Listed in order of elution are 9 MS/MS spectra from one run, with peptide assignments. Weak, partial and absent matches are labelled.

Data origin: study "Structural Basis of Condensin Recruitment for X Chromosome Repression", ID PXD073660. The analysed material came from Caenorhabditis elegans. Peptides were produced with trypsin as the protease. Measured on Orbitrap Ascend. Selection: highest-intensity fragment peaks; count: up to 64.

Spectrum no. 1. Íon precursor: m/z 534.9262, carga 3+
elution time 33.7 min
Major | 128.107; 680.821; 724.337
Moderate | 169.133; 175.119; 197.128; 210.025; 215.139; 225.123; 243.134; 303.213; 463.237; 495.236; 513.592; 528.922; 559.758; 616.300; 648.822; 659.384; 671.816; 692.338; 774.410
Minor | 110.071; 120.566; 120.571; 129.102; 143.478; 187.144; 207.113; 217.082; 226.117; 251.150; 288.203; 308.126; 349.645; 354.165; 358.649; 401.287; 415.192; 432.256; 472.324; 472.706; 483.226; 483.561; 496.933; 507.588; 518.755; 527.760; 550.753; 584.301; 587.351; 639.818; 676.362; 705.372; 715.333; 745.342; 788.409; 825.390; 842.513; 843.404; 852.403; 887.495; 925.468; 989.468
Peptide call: (ac)-LSELEHM(ox)C(cam)LEKR, 0.80
Fragment annotation: y1+ at 175.119, y2+ at 303.213, y3+ at 432.256, y5+ at 705.372, y6+ at 852.403, y7+ at 989.468, y7++ at 495.236, y8++ at 559.758, y9++ at 616.300, y10++ at 680.821, y11++ at 724.337, y11+++ at 483.226, b2+ at 243.134, y6-CH4SO+ at 788.409, y7-CH4SO+ at 925.468, y7-CH4SO++ at 463.237, y8-CH4SO++ at 527.760, y8-H2O++ at 550.753, y9-CH4SO++ at 584.301, y10-CH4SO++ at 648.822, y10-H2O++ at 671.816, y11-CH4SO++ at 692.338, y11-H2O++ at 715.333, b2-H2O+ at 225.123, b3-H2O+ at 354.165, a1+ at 128.107, a2+ at 215.139, p-CH4SO+++ at 513.592, p-H2O+++ at 528.922, internal SE at 217.082, imm(H) at 110.071, y11+++ M+1 at 483.561

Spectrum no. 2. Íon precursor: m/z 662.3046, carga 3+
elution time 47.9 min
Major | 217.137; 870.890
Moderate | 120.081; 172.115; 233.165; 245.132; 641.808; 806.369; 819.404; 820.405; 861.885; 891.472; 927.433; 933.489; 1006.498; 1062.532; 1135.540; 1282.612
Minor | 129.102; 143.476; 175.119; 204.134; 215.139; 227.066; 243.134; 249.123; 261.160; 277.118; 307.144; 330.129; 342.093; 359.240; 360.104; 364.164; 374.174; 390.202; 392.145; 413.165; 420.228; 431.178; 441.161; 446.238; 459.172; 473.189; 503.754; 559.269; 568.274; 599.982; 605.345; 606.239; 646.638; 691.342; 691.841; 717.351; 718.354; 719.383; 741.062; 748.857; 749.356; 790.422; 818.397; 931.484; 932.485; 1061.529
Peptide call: MLEDDVFEDTANK(cam)IC(cam)K, 0.75
Fragment annotation: y2+ at 307.144, y3+ at 420.228, y4+ at 605.345, y5+ at 719.383, y6+ at 790.422, y7+ at 891.472, y7++ at 446.238, y8+ at 1006.498, y8++ at 503.754, y9+ at 1135.540, y9++ at 568.274, y10+ at 1282.612, y10++ at 641.808, y11++ at 691.342, y12++ at 748.857, y13++ at 806.369, y14++ at 870.890, y15++ at 927.433, b2+ at 245.132, b3+ at 374.174, y1-H2O+ at 129.102, y9-H2O++ at 559.269, y14-H2O++ at 861.885, a2+ at 217.137, internal LE-CO at 215.139, internal LE at 243.134, internal FE-CO at 249.123, internal FE at 277.118, internal DDV at 330.129, internal EDD-H2O at 342.093, internal EDD at 360.104, internal FED at 392.145, internal EDDV at 459.172, internal LEDD at 473.189, imm(F) at 120.081, y11++ M+1 at 691.841, y12++ M+1 at 749.356

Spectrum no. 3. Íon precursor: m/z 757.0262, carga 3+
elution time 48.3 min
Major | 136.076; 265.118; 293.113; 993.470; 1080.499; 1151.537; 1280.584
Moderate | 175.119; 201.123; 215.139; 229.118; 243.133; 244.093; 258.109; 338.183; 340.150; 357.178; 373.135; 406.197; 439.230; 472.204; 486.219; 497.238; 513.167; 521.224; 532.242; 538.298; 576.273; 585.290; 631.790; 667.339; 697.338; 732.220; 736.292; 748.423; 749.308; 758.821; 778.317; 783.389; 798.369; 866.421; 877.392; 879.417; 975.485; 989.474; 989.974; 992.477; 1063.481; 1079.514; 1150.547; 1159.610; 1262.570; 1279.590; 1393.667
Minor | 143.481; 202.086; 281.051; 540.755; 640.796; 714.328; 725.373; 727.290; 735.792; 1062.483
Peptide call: YELDQEVIEASNT(-h2o)QEVTYR, 0.65; YELDQEVIEAS(-h2o)NTQEVTYR, 0.15
The doubt is over which residue is modified.
Fragment annotation (first sequence): y1+ at 175.119, y2+ at 338.183, y3+ at 439.230, y4+ at 538.298, y5+ at 667.339, y8+ at 992.477, y9+ at 1079.514, y10+ at 1150.547, y11+ at 1279.590, b2+ at 293.113, b3+ at 406.197, b4+ at 521.224, b7+ at 877.392, y9-NH3+ at 1062.483, y11-NH3+ at 1262.570, y11-NH3++ at 631.790, a2+ at 265.118, internal LDQ at 357.178, internal DQE at 373.135, internal DQEV at 472.204, internal ELDQ at 486.219, imm(Y) at 136.076

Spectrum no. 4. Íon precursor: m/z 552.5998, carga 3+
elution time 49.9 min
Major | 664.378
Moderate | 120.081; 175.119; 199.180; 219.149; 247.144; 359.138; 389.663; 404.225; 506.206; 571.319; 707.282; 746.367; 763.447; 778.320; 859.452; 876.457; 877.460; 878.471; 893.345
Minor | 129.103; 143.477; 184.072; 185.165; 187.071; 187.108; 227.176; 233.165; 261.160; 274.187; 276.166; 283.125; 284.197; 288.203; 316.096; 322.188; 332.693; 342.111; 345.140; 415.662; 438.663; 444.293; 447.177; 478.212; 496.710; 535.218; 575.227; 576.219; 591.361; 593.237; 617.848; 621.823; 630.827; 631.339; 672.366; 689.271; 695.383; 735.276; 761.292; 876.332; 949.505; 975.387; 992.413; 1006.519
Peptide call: (+26)-QGM(ox)FSNADVLFQTR, 0.90
Theoretical neutral mass: 1654.7773 Da
Intensity explained: 56%
Backbone bonds with an ion: 10 of 13
Order not shown by the fragments: Q1-M3, L10-F11
Fragment annotation: y1+ at 175.119, y2+ at 276.166, y3+ at 404.225, y5+ at 664.378, y5++ at 332.693, y6+ at 763.447, y7+ at 878.471, y8+ at 949.505, b3+ at 359.138, b4+ at 506.206, b5+ at 593.237, b6+ at 707.282, b7+ at 778.320, b8+ at 893.345, b9+ at 992.413, b3-NH3+ at 342.111, b5-H2O+ at 575.227, b6-H2O+ at 689.271, b7-NH3+ at 761.292, b9-NH3+ at 975.387, a4+ at 478.212, internal AD at 187.071, internal LF-CO at 233.165, internal LF at 261.160, imm(F) at 120.081

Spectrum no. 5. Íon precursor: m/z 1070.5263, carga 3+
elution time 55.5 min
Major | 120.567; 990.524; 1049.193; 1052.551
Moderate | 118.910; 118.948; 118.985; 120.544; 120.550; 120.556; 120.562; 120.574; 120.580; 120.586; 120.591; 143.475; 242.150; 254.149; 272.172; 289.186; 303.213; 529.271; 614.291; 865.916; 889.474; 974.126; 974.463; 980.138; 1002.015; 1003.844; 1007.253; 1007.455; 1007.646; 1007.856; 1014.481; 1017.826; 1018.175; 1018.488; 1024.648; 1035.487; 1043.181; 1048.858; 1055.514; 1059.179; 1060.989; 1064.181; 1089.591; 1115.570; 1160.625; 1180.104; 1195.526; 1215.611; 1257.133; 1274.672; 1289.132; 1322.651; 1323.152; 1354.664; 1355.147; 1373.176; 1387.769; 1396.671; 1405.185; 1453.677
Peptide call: GTLQTMM(ox)AENIRDNTELNAVTTELQDRK selected as M+1, 0.98
Molecular formula: C130H222N40O50S2
Theoretical neutral mass: 3207.5500 Da
Intensity explained: 49%
Backbone bonds with an ion: 14 of 27
Order not shown by the fragments: G1-Q4, N10-I11, R12-E16, T22-D26, R27-K28
Fragment annotation: y2+ at 303.213, y7+ at 889.474, y8+ at 990.524, y9+ at 1089.591, y10+ at 1160.625, y11+ at 1274.672, y12+ at 1387.769, y17++ at 1002.015, y19++ at 1115.570, y20++ at 1180.104, y21++ at 1215.611, y22++ at 1289.132, y23++ at 1354.664, y24++ at 1405.185, b26++ at 1453.677, y4-NH3+ at 529.271, y22-CH4SO++ at 1257.133, y23-CH4SO++ at 1322.651, y24-CH4SO++ at 1373.176, y24-NH3++ at 1396.671, b3-H2O+ at 254.149, b6-H2O+ at 614.291, b24-H2O++ at 1323.152, p-CH4SO+++ at 1048.858, p-H2O+++ at 1064.181, p-CH4SO+++ M+1 at 1049.193

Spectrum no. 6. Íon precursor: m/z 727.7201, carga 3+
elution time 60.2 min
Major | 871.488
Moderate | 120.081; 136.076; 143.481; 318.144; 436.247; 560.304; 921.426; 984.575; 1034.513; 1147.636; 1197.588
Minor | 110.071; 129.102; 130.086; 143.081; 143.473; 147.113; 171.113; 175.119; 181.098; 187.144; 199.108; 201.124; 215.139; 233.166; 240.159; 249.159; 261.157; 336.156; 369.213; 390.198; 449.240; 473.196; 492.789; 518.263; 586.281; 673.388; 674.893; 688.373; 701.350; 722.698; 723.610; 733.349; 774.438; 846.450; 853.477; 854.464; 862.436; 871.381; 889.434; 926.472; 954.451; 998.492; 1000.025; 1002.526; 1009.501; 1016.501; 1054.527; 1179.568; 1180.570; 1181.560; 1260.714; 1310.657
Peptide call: STFLSEQQLYLPTLGIENK, 0.99
Molecular formula: C99H157N23O32
Theoretical neutral mass: 2180.1365 Da
Intensity explained: 76%
Backbone bonds with an ion: 12 of 18
Order not shown by the fragments: S1-F3, S5-Q8, G15-I16
Fragment annotation: y1+ at 147.113, y2+ at 261.157, y3+ at 390.198, y5+ at 560.304, y6+ at 673.388, y7+ at 774.438, y8+ at 871.488, y8++ at 436.247, y9+ at 984.575, y9++ at 492.789, y10+ at 1147.636, y11+ at 1260.714, b3+ at 336.156, b4+ at 449.240, b8+ at 921.426, b9+ at 1034.513, b10+ at 1197.588, b11+ at 1310.657, y1-H2O+ at 129.102, y1-NH3+ at 130.086, y8-H2O+ at 853.477, y8-NH3+ at 854.464, b3-H2O+ at 318.144, b5-H2O+ at 518.263, b9-H2O+ at 1016.501, b10-H2O+ at 1179.568, internal LG at 171.113, internal PT-H2O at 181.098, internal TL-CO at 187.144, internal PT at 199.108, internal LS at 201.124, internal TL at 215.139, internal PTLG at 369.213, internal SEQQ at 473.196, imm(F) at 120.081, imm(Y) at 136.076, b10-H2O+ M+1 at 1180.570

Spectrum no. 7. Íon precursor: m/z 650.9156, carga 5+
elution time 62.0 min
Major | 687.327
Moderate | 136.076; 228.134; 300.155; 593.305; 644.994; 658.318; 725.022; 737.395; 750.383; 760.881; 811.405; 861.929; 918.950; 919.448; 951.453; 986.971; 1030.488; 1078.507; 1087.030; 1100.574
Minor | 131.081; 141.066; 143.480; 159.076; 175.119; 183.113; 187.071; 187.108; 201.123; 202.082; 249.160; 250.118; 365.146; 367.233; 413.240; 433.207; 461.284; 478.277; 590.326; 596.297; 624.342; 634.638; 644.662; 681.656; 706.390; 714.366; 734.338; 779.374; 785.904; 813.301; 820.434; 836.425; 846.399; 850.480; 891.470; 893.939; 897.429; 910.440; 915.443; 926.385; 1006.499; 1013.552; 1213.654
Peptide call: ADLLSDVSNYISADDTAHDLKDANIDW(kyn)LR, 0.85
Molecular formula: C139H216N38O52
Theoretical neutral mass: 3249.5426 Da
Intensity explained: 68%
Backbone bonds with an ion: 21 of 28
Order not shown by the fragments: A1-D2, S5-V7, S8-N9, H18-D19, L20-K21, W27-L28
Fragment annotation: y1+ at 175.119, y3+ at 478.277, y4+ at 593.305, y5+ at 706.390, y6+ at 820.434, y7+ at 891.470, y8+ at 1006.499, y10++ at 624.342, y12++ at 750.383, y13++ at 785.904, y14++ at 836.425, y15++ at 893.939, y15+++ at 596.297, y16++ at 951.453, y16+++ at 634.638, y17++ at 986.971, y17+++ at 658.318, y18++ at 1030.488, y18+++ at 687.327, y19++ at 1087.030, y19+++ at 725.022, y20+++ at 779.374, y22+++ at 846.399, b2+ at 187.071, b3+ at 300.155, b4+ at 413.240, b7+ at 714.366, b9+ at 915.443, b10+ at 1078.507, b9-H2O+ at 897.429, a2+ at 159.076, internal LS-H2O at 183.113, internal VS at 187.108, internal LS at 201.123, internal SN at 202.082, internal NI at 228.134, internal SNY at 365.146, imm(Y) at 136.076

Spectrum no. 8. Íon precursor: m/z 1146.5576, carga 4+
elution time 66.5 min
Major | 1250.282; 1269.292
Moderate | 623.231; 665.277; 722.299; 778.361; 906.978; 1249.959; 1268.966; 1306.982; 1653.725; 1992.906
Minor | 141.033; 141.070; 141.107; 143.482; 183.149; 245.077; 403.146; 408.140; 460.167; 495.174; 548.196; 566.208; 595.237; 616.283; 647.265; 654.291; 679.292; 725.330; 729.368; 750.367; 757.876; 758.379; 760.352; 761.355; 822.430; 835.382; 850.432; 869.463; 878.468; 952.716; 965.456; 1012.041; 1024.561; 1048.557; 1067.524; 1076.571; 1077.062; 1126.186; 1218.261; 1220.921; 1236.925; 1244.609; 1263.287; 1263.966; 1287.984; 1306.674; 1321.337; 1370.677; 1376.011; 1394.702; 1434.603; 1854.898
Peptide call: ASDEYVLPPLEANDLDEHLIGK(cm)LPIEPNEMDQTLANMFDK, 0.30
Fragment annotation: y5+ at 654.291, y6+ at 725.330, y9+ at 1067.524, y14+ at 1653.725, y17+ at 1992.906, y32++ at 1854.898, y32+++ at 1236.925, y33+++ at 1269.292, y34+++ at 1306.982, b4+ at 403.146, b5+ at 566.208, b6+ at 665.277, b7+ at 778.361, b5-H2O+ at 548.196, b6-H2O+ at 647.265, b7-H2O+ at 760.352, a7+ at 750.367, internal DEY at 408.140, internal SDEY at 495.174

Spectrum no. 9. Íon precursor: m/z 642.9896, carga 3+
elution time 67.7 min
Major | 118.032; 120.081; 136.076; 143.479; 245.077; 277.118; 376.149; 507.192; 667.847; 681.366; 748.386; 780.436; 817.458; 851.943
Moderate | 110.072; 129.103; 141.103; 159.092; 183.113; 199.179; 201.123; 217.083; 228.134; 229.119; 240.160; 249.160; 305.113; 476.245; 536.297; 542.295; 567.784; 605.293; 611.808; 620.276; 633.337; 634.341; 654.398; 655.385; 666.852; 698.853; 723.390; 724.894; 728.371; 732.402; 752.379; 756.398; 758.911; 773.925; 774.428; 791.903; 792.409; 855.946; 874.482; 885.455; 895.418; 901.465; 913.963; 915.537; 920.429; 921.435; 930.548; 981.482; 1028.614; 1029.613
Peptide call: (+26)-DYAMIVSLLM(ox)NEVTSAK, 0.40
Fragment annotation: y6+ at 634.341, y7+ at 748.386, y8+ at 895.418, b2+ at 305.113, b3+ at 376.149, b4+ at 507.192, b5+ at 620.276, y1-H2O+ at 129.103, y2-NH3+ at 201.123, a2+ at 277.118, imm(Y) at 136.076